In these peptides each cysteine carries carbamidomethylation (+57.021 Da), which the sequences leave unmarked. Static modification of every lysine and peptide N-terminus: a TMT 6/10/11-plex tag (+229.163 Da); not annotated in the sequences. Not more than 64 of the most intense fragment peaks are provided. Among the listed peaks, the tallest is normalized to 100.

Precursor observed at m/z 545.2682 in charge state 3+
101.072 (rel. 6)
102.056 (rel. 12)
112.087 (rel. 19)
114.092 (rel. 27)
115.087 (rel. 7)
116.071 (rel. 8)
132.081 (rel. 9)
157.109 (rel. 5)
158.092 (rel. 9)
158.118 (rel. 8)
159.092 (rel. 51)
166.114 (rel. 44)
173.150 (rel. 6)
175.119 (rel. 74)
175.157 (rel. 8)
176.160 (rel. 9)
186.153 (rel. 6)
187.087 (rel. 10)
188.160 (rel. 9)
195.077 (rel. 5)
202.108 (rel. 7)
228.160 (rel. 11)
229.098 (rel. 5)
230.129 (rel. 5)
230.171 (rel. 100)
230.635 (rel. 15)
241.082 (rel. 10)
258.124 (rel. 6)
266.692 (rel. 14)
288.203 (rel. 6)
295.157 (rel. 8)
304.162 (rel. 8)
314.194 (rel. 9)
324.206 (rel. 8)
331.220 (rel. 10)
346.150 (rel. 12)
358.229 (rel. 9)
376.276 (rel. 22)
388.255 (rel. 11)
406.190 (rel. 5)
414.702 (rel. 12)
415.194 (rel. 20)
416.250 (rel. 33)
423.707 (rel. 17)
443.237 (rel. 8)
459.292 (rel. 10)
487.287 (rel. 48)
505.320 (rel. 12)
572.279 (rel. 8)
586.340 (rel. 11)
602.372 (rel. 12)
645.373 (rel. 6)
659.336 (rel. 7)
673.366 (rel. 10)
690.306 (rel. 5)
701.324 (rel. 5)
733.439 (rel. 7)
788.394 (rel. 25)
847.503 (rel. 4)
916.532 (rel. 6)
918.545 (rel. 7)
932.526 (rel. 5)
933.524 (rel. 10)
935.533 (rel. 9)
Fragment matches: {"immonium Q": 101.072, "immonium E": 102.056, "immonium R-NH3": 112.087, "y1-H2O": 157.109, "y1-NH3": 158.092, "immonium W": 159.092, "y2 2+": 166.114, "y1": 175.119, "int. AW-CO": 230.129, "intact tag": 230.171, "y3 2+": 230.635, "int. AW": 258.124, "y4 2+": 295.157, "y2-NH3": 314.194, "y2": 331.220, "a1": 388.255, "y6-H2O 2+": 414.702, "y6-NH3 2+": 415.194, "b1": 416.250, "y6 2+": 423.707, "y3-NH3": 443.237, "a2": 459.292, "b2": 487.287, "y4-NH3": 572.279, "a3": 645.373, "b3": 673.366, "y5-NH3": 701.324, "b4": 788.394}
Hits: {"WAWDQEEERR": 0.99}
Modifications: only the fixed ones
Theoretical neutral mass: 1632.7848 Da
Precursor mass error: -1.2 ppm
Share of listed intensity explained: 65%
Bond coverage: 8 of 9
Residues the ladder does not order: Q5-E6

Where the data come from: organism=Mus musculus. Sample conditions: strain: C57BL/6 background; material: tibialis anterior muscle; health: mixed: healthy and Duchenne muscular dystrophy models; time: 16 weeks of age; multiplexed genotypes: wild type, mdx, mdx52 (3 mice each); fraction: IEF fraction 44. The protein sample was treated with trypsin for digestion. Acquisition: HCD on Q Exactive.